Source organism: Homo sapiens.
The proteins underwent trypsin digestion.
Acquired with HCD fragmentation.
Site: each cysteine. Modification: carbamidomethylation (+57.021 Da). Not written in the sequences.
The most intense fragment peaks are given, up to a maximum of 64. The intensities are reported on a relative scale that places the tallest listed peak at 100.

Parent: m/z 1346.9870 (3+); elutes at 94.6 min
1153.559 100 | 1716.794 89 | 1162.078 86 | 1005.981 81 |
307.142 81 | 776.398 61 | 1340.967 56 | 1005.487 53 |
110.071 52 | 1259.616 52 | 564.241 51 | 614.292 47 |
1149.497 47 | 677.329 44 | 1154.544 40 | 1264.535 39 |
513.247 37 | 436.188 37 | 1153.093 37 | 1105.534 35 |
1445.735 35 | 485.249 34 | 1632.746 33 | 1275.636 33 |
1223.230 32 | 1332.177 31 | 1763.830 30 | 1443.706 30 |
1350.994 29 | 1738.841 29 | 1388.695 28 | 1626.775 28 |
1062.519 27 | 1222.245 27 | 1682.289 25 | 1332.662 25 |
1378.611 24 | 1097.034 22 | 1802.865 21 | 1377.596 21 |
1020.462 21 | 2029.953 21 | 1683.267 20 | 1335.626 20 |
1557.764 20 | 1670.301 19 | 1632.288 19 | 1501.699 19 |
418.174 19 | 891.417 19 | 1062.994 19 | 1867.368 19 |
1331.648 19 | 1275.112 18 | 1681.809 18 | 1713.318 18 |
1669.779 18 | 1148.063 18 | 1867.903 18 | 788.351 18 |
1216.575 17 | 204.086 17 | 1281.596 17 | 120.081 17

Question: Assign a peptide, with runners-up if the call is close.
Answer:
1. FDLHTSSHLDTLLEREDLSLPELLDEEDVLQECK (99%)

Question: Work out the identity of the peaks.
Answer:
1153.559 b20-NH3^2
1716.794 y14
1162.078 b20^2
1005.981 b17^2 M+1
307.142 y2
776.398 y6
1340.967 precursor-H2O^3
1005.487 b17^2
110.071 imm(H)
1259.616 y32^3
564.241 y4
614.292 b5
1149.497 y9
677.329 y5
1264.535 y10
513.247 b4
436.188 y3
1153.093 b20-H2O^2
1105.534 b19^2
1445.735 b25^2
485.249 a4
1763.830 y30^2
1443.706 y24^2
1097.034 b19-NH3^2
1377.596 y11
1020.462 y8
1557.764 y26^2
1632.288 b28^2
418.174 y3-H2O
891.417 y7
1331.648 b23^2
1275.112 b22^2
1681.809 b29^2
1713.318 y29^2
788.351 b7
120.081 imm(F)